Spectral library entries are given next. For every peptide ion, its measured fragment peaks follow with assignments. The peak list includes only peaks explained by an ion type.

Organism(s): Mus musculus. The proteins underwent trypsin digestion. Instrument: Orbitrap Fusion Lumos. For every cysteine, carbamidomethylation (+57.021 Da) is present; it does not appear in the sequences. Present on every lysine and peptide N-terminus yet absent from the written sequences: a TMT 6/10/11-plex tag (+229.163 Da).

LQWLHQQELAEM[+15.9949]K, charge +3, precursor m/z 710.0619
(159.092 : 18) imm W
(230.170 : 100) intact tag
(315.260 : 8) a1
(343.255 : 16) b1
(376.276 : 48) y1
(454.270 : 8) b5++
(459.313 : 20) y2-CH4SO
(471.313 : 40) b2
(518.301 : 14) b6++
(523.311 : 5) y2
(582.329 : 9) b7++
(588.356 : 17) y3-CH4SO
(629.397 : 16) a3
(657.393 : 43) b3
(659.393 : 26) y4-CH4SO
(742.482 : 9) a4
(770.477 : 46) b4
(879.547 : 5) a5
(901.521 : 5) y6-CH4SO
(907.536 : 8) b5
P(correct): 0.99

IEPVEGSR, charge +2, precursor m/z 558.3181
(158.093 : 27) y1-NH3
(175.119 : 80) y1
(230.171 : 100) intact tag
(302.147 : 5) y3-NH3
(315.260 : 22) a1
(319.173 : 28) y3
(343.255 : 24) b1
(444.303 : 8) a2
(472.297 : 37) b2
(569.350 : 9) b3
(640.425 : 6) a4
(644.337 : 34) y6
(668.419 : 12) b4
(773.381 : 8) y7
(797.460 : 7) b5
P(correct): 0.98